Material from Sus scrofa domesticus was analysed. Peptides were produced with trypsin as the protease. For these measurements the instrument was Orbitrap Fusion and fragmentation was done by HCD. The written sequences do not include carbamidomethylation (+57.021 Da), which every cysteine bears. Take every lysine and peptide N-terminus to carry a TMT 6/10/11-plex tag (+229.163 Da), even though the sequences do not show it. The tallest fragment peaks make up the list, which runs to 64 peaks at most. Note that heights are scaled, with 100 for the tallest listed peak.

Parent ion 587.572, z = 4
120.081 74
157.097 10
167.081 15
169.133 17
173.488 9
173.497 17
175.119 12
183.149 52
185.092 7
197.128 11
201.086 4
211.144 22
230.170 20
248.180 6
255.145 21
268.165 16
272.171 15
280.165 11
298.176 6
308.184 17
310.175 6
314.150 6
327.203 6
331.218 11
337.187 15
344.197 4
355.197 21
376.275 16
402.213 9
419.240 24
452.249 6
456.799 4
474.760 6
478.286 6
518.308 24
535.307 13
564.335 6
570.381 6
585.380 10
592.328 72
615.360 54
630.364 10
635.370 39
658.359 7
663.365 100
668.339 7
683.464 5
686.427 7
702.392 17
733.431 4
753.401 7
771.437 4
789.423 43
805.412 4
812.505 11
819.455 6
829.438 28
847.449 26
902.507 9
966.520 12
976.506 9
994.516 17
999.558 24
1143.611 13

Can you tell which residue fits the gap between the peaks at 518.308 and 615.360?
A gap of 97.052 fits proline (P), residue mass 97.053.

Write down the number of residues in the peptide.
21 residues long.

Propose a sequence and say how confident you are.
TFGGAPSFPLGSPLSSPVFPR (prob. 0.99)

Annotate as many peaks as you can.
b5+ = 663.37; imm. F = 120.08; b4+ = 592.33; y5+ = 615.36; int PL-CO = 183.15; y7+ = 789.42; a5+ = 635.37; b7-H2O+ = 829.44; b7+ = 847.45; y3+ = 419.24; y9+ = 999.56; y4+ = 518.31; int PL = 211.14; y2-NH3+ = 255.15; int PLGS = 355.20; intact tag = 230.17; b8+ = 994.52; int PV-CO = 169.13; y6+ = 702.39; y5++ = 308.18; int PLG = 268.17; y2+ = 272.17; int PS-H2O = 167.08; b3+ = 535.31; y11+ = 1143.61; y1+ = 175.12; a8+ = 966.52; int SPL-H2O = 280.17; b1+ = 331.22; int PV = 197.13; int PS-CO = 157.10; y3-NH3+ = 402.21; y8+ = 902.51; b8-H2O+ = 976.51; int PS = 185.09; a7+ = 819.46; int PLGSP = 452.25; int SPL = 298.18; a4+ = 564.34; b2+ = 478.29; int PVF = 344.20

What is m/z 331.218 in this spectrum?
That peak, m/z 331.218, is b1+: the first residue (T), charge 1+.